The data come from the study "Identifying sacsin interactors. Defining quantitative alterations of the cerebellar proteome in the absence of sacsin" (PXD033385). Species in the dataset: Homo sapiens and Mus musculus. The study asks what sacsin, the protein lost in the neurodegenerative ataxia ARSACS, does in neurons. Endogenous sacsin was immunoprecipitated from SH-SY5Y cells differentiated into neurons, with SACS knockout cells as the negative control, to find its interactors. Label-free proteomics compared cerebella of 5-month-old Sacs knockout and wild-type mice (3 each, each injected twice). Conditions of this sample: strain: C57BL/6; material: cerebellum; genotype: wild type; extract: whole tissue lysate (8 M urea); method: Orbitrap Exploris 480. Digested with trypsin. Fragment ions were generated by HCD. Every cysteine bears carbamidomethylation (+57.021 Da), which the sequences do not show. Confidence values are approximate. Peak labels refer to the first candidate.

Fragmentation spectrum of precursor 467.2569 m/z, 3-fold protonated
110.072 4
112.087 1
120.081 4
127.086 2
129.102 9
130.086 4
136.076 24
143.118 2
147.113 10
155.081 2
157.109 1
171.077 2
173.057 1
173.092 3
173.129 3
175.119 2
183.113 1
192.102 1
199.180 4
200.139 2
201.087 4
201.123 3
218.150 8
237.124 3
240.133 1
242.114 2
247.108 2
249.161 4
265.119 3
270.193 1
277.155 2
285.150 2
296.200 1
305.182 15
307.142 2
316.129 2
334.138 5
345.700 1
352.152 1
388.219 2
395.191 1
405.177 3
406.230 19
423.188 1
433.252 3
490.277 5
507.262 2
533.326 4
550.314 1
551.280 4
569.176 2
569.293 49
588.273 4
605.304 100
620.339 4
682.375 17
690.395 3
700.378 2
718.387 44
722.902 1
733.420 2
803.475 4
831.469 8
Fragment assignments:
y_1: 147.113
y_2: 218.150
y_3: 305.182
y_4: 406.230
y_5: 569.293
y_5++: 285.150
y_6: 682.375
b_2: 270.193
b_3: 433.252
b_4: 490.277
b_5: 605.304
b_6: 718.387
b_7: 831.469
y_1-H2O: 129.102
y_1-NH3: 130.086
y_2-H2O: 200.139
y_2-NH3: 201.123
y_4-H2O: 388.219
y_5-H2O: 551.280
b_2-NH3++: 127.086
b_5-NH3: 588.273
b_6-H2O: 700.378
a_6: 690.395
a_7: 803.475
int. GD: 173.057
int. YT-CO: 237.124
int. YT-H2O: 247.108
int. IY-CO: 249.161
int. YT: 265.119
int. IY: 277.155
int. YTS-H2O: 334.138
int. YTS: 352.152
int. YTSA: 423.188
immonium R-NH3: 112.087
immonium Y: 136.076
Candidate: RIYGDIIYTSAK [high, 99%]
Mods: none
Elemental formula: C64H102N16O19
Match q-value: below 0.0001
Organism: Mus musculus